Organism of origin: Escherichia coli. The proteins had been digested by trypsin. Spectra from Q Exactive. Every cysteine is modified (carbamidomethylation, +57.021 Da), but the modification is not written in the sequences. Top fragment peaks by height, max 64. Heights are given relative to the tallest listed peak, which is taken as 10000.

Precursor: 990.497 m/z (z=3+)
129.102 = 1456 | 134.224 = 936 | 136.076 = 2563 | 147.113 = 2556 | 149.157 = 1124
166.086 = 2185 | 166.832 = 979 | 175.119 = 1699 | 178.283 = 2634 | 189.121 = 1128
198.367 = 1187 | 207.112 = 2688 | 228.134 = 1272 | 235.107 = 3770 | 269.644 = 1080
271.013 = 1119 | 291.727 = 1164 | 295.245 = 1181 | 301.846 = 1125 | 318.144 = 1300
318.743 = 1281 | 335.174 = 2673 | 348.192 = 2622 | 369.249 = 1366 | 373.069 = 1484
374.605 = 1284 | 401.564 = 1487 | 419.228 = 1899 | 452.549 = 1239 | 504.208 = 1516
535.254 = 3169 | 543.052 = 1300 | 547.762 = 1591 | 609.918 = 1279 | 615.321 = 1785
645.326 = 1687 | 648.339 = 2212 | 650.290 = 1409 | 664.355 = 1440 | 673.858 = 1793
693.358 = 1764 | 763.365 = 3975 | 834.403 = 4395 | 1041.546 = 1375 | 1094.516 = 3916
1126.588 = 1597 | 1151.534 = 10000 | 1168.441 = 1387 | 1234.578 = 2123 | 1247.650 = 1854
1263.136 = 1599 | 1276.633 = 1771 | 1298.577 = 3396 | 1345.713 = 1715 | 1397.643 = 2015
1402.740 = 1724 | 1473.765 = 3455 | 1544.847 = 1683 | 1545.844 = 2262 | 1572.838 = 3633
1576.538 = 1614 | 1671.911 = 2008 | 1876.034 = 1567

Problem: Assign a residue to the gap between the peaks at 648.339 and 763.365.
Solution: Gap 115.026: aspartate (D), residue mass 115.027.

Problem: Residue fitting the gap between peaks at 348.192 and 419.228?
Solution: Gap 71.036: alanine (A), residue mass 71.037.

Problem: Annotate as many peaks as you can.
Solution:
y1+ 147.113
y3+ 335.174
y5+ 535.254
y6+ 648.339
y7+ 763.365
y8+ 834.403
y10+ 1094.516
y10++ 547.762
y11+ 1151.534
y12+ 1298.577
y13+ 1397.643
b2+ 235.107
b3+ 348.192
b4+ 419.228
b12+ 1345.713
b13+ 1402.740
b14+ 1473.765
b15+ 1572.838
b16+ 1671.911
y1-H2O+ 129.102
y3-NH3+ 318.144
y12-CH4SO+ 1234.578
b12-H2O++ 664.355
b13-NH3++ 693.358
a2+ 207.112
a15+ 1544.847
internal-LN 228.134
internal-AIAL 369.249
immonium Y 136.076
a15+ isotope 1545.844

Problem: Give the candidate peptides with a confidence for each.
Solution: YAIALNLERDSVGAVVM(+15.99)GPYADLAEGMK, 99%

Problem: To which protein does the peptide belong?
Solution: ATP synthase subunit alpha (atpA, P0ABB2), residues 60 to 87.

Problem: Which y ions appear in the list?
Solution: y1, y3, y5, y6, y7, y8, y10, y11, y12 and y13.